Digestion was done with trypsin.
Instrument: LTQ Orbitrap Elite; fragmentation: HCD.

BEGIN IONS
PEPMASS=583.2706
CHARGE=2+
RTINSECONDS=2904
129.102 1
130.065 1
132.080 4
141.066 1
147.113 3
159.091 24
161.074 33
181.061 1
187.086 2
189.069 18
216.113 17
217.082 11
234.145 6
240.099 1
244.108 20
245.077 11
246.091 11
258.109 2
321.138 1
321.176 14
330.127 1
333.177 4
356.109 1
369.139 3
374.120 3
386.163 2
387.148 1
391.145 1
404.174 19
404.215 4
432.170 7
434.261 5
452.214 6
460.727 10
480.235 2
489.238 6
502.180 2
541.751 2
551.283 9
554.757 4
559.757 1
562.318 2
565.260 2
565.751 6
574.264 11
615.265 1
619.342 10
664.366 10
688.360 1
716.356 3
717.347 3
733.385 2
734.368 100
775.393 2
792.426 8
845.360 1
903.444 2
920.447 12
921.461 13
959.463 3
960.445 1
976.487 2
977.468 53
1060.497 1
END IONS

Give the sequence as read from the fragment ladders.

A precursor at m/z 583.2706 with charge 2+ means a neutral mass of 1164.527 Da.

y-ion ladder, read starting at the C-terminus, from H2O plus a proton (19.018):
y1 147.113: +128.095 = K
y(n) 333.177: +186.064 = a gap that fits W, or A + D, or E + G (order open)
y(n) 404.215: +71.038 = A
y(n) 551.283: +147.068 = F
y(n) 664.366: +113.083 = L/I
y(n) 792.426: +128.060 = Q
y(n) 921.461: +129.035 = E
From the last y ion to the intact peptide (MH+): 244.07 = a gap that fits D + E, or M(+15.99) + P (order open)

The b series goes from the N-terminus, and its starting value is a proton (1.007):
b2 245.077: +244.070 = a gap that fits D + E, or M(+15.99) + P (order open)
b3 374.120: +129.043 = E
b4 502.180: +128.060 = Q
b5 615.265: +113.085 = L/I

Sequence with mass gaps: <gap 244.070>EQLFA<gap 186.064>K. L = Leu or Ile.

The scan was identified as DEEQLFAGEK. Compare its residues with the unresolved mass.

244.070: DE, 244.070 by calculation
186.064: GE, 186.064 by calculation
Total: 1164.530 Da calculated, 1164.527 Da from the precursor.

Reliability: firm
Peaks accounted for: 129.102 = y1-H2O | 147.113 = y1 | 217.082 = a2 | 245.077 = b2 | 333.177 = y3 | 356.109 = b3-H2O | 374.120 = b3 | 404.215 = y4 | 502.180 = b4 | 551.283 = y5 | 574.264 = parent-H2O++ | 615.265 = b5 | 664.366 = y6 | 775.393 = y7-NH3 | 792.426 = y7 | 921.461 = y8